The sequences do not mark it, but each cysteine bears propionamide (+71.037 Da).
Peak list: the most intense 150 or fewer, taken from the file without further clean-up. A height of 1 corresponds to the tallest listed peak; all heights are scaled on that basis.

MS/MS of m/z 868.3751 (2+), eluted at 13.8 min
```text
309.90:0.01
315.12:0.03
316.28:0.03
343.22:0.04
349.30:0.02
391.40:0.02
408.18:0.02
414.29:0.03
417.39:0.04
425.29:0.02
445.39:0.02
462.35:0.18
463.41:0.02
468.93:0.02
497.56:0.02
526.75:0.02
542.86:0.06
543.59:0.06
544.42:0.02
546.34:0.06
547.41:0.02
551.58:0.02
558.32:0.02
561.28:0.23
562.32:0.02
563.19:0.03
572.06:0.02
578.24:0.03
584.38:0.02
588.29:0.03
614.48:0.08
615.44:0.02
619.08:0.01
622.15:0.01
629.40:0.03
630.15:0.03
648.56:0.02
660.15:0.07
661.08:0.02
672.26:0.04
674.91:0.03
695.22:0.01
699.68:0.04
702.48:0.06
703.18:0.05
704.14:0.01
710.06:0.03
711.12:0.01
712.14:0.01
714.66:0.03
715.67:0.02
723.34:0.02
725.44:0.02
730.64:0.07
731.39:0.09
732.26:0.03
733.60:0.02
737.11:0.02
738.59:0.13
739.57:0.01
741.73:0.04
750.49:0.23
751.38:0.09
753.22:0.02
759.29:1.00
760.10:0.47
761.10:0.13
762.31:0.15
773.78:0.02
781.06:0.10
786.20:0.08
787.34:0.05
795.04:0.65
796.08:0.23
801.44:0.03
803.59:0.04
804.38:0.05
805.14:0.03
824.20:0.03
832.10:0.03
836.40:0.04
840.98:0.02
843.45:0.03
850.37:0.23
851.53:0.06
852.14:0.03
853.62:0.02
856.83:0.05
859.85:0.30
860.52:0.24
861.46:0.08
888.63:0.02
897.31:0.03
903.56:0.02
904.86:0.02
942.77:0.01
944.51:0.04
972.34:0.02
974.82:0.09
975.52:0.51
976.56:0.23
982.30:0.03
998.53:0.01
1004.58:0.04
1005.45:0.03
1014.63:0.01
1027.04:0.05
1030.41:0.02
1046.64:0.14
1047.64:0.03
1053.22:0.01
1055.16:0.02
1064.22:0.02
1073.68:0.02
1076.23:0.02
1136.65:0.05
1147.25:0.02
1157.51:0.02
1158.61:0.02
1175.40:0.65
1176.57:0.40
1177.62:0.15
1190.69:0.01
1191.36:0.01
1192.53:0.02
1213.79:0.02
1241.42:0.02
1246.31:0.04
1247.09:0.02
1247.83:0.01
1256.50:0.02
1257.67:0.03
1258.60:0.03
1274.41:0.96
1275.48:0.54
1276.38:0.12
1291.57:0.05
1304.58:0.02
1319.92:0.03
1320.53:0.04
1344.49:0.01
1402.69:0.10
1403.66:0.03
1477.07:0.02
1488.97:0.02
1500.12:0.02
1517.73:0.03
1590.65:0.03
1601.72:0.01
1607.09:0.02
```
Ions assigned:
462.35 y4
561.28 y5 +V
738.59 y13^2
417.39 b3 +MER
546.34 b4 +E
731.39 b6 +NA
860.52 b7 +E
975.52 b8 +D
1046.64 b9 +A
1175.40 b10 +E
1274.41 b11 +V
1402.69 b12 +K
1517.73 b13 +D
759.29 b13^2
795.04 b14^2 +A
843.45 b7-NH3
1158.61 b10-NH3
1257.67 b11-NH3
750.49 b13-H2O^2
859.85 precursor-H2O^2
463.41 y4 iso1
547.41 b4 iso1
562.32 y5 iso1
732.26 b6 iso1
861.46 b7 iso1
976.56 b8 iso1
1047.64 b9 iso1
1176.57 b10 iso1
1275.48 b11 iso1
1403.66 b12 iso1
Top hit: MERENAEDAEVKDAE
Reliability: secure, 99%
Modifications: none
Formula: C68H110N20O31S
Calculated monoisotopic mass: 1734.7367 Da
Precursor error: -0.6 ppm
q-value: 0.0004
Protein: Aspartyl beta-hydroxylase (CPZ25_014835, A0A4P9CAE0)
Location: 101-115
Protein's organism: Eubacterium maltosivorans
Observed mass: 1734.736 Da

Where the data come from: The sample under study is from Eubacterium maltosivorans. Experimental condition: material: cells; time: late exponential phase. The enzyme used for digestion was trypsin. Mass spectrometer LTQ Orbitrap, fragmentation CID. Fragment m/z values are accurate only to about 0.5.